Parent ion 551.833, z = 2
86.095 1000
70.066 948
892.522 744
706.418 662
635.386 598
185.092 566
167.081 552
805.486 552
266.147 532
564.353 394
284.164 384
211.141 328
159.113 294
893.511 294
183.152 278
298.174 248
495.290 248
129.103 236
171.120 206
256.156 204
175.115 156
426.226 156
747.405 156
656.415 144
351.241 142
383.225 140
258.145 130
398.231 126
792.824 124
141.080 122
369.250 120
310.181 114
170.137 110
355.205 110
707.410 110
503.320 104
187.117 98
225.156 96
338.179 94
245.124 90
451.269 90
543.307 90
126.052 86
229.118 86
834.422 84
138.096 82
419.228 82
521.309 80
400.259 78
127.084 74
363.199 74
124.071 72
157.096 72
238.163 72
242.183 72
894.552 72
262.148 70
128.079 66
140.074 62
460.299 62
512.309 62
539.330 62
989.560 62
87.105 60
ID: LPSVAAIIYR
Assignment confidence: 99%
Mods: none
Chemical formula: C52H87N13O13
Calculated monoisotopic mass: 1101.6546 Da
Matched intensity: 71%
Backbone bonds with an ion: 9 of 9
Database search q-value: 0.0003
Source protein: Citrate synthase (410059, A0A7M7R5Z7)
Position in protein: 209-218
Organism: Apis mellifera
Neutral mass: 1101.651 Da
Residues the ladder does not order: none
Peaks accounted for: 70.066 [immonium P], 86.095 [immonium L/I], 157.096 [internal PS-CO], 167.081 [internal PS-H2O], 175.115 [y1], 183.152 [a2], 185.092 [internal PS], 211.141 [b2], 258.145 [internal SVA], 266.147 [internal PSV-H2O], 284.164 [internal PSV], 298.174 [b3], 338.179 [y2], 369.250 [internal AAII], 426.226 [internal PSVAA], 451.269 [y3], 495.290 [y9^2+], 521.309 [b6-H2O], 539.330 [b6], 543.307 [precursor-NH3^2+], 564.353 [y4], 635.386 [y5], 706.418 [y6], 707.410 [y6 M+1], 805.486 [y7], 892.522 [y8], 893.511 [y8 M+1], 989.560 [y9]

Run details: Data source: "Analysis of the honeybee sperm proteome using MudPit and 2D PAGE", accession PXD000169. Sample species: Apis mellifera. The study catalogues the proteins of honeybee sperm. Sperm was separated from seminal fluid of pooled ejaculates from sexually mature males and analysed by 2D PAGE with LC-MS of spots and by gel-free MudPIT. Experimental condition: material: sperm; time: adult male, 2-3 weeks after emergence; method: MudPIT, strong cation exchange then C18, Agilent QTOF. Digestion was done with trypsin.